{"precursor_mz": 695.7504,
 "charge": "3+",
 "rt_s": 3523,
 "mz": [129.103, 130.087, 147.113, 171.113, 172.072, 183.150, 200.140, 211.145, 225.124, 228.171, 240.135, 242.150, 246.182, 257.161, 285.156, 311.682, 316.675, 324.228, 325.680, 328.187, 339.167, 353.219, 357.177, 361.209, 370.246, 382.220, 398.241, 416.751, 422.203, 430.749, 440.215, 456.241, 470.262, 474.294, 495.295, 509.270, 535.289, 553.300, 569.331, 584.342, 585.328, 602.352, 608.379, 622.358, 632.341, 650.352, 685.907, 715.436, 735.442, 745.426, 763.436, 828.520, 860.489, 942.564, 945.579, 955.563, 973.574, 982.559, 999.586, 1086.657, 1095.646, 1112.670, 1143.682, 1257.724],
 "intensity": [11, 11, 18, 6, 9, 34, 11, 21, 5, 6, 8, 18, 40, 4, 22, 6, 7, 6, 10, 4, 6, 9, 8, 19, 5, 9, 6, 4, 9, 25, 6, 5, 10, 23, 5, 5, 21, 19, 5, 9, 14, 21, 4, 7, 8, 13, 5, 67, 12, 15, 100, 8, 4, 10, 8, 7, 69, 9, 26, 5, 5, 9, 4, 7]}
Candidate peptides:
1) LPSGPTPLPIIGNILQLDVK, probability 65%
2) PLSGPTPLPIIGNILQLDVK, probability 30%
The peaks leave doubt about the order of one residue pair.
Neutral mass: 2084.229 Da
Fragment annotation (best match):
129.103,y1-H2O
130.087,y1-NH3
147.113,y1
171.113,IG internal
172.072,GN internal
183.150,a2
211.145,b2
228.171,y2-H2O
242.150,LQ internal
246.182,y2
285.156,IGN internal
324.228,LPI internal
328.187,LDV internal
339.167,PSGP internal
357.177,QLD internal
361.209,y3
398.241,IIGN internal
440.215,PSGPT internal
470.262,LQLD internal
474.294,y4
495.295,PIIGN internal
535.289,b6-H2O
553.300,b6
584.342,y5-H2O
585.328,y5-NH3
602.352,y5
608.379,PIIGNI internal
622.358,a7
632.341,b7-H2O
650.352,b7
715.436,y6
735.442,a8
745.426,b8-H2O
763.436,b8
828.520,y7
860.489,b9
942.564,y8
945.579,a10
955.563,b10-H2O
973.574,b10
982.559,y9-NH3
999.586,y9
1086.657,b11
1095.646,y10-NH3
1112.670,y10
1143.682,b12
1257.724,b13

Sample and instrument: organism=Homo sapiens. Peptides were produced with trypsin as the protease. The method of fragmentation was HCD.